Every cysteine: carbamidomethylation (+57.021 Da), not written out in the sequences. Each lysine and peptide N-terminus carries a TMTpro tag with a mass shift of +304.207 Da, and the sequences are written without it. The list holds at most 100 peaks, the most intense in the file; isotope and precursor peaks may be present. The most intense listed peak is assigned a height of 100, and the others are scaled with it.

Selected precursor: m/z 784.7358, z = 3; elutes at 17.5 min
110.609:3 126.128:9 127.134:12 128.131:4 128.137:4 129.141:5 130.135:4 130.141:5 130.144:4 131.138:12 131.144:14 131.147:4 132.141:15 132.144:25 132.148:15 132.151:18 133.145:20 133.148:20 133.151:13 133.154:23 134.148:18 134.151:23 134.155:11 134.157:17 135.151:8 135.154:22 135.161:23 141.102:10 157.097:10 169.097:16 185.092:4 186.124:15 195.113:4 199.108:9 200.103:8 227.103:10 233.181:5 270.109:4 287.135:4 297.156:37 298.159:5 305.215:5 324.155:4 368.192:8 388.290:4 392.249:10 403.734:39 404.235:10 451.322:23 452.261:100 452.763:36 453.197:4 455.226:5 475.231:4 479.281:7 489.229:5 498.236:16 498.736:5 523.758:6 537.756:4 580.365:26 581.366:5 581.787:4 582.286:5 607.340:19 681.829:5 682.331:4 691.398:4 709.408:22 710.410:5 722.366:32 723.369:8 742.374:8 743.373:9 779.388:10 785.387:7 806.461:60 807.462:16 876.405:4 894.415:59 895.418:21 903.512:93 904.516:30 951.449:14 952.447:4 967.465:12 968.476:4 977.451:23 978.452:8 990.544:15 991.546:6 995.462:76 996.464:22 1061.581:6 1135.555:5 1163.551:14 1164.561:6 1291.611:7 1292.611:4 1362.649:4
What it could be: {"SSQDGDTPAQASPPEEK": "99%"}
Modifications: only the fixed ones
Calculated mass: 2351.1738 Da
Precursor mass error: +5.0 ppm
Bond coverage: 15 of 16
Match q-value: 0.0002
Organism: Homo sapiens
Measured neutral mass: 2351.186 Da
Peak assignments: 451.32 (y1 +K) | 580.37 (y2 +E) | 709.41 (y3 +E) | 806.46 (y4 +P) | 403.73 (y4²⁺) | 903.51 (y5 +P) | 452.26 (y5²⁺) | 990.54 (y6 +S) | 1061.58 (y7 +A) | 392.25 (b1 +S) | 479.28 (b2 +S) | 607.34 (b3 +Q) | 722.37 (b4 +D) | 779.39 (b5 +G) | 894.42 (b6 +D) | 995.46 (b7 +T) | 1163.55 (b9 +PA) | 1291.61 (b10 +Q) | 1362.65 (b11 +A) | 691.40 (y3-H2O) | 876.41 (b6-H2O) | 977.45 (b7-H2O) | 967.47 (a7) | 1135.56 (a9) | 141.10 (internal PA-CO) | 157.10 (internal SP-CO) | 169.10 (internal PA) | 185.09 (internal SP) | 195.11 (internal PP) | 199.11 (internal TP) | 200.10 (internal AQ) | 227.10 (internal PE) | 287.14 (internal QAS) | 297.16 (internal PAQ) | 324.16 (internal PPE) | 368.19 (internal PAQA) | 453.20 (internal PPEE) | 455.23 (internal PAQAS) | 305.22 (whole tag) | 126.13 (reporter ion) | 127.13 (reporter ion) | 128.13 (reporter ion) | 128.14 (reporter ion) | 129.14 (reporter ion) | 130.14 (reporter ion) | 130.14 (reporter ion) | 130.14 (reporter ion) | 131.14 (reporter ion) | 131.14 (reporter ion) | 131.15 (reporter ion) | 132.14 (reporter ion) | 132.14 (reporter ion) | 132.15 (reporter ion) | 132.15 (reporter ion) | 133.15 (reporter ion) | 133.15 (reporter ion) | 133.15 (reporter ion) | 133.15 (reporter ion) | 134.15 (reporter ion) | 134.15 (reporter ion) | 134.16 (reporter ion) | 134.16 (reporter ion) | 135.15 (reporter ion) | 135.15 (reporter ion) | 135.16 (reporter ion) | 298.16 (internal PAQ iso1) | 404.24 (y4²⁺ iso1) | 452.76 (y5²⁺ iso1) | 581.37 (y2 iso1) | 710.41 (y3 iso1) | 723.37 (b4 iso1) | 807.46 (y4 iso1) | 895.42 (b6 iso1) | 904.52 (y5 iso1) | 968.48 (a7 iso1) | 978.45 (b7-H2O iso1) | 991.55 (y6 iso1) | 996.46 (b7 iso1) | 1164.56 (b9 iso1) | 1292.61 (b10 iso1)

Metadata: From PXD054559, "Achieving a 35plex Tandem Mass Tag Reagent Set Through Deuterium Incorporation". This sample is of Homo sapiens origin. The sample: material: cells. Digestion enzyme: trypsin. Fragmentation was carried out by HCD.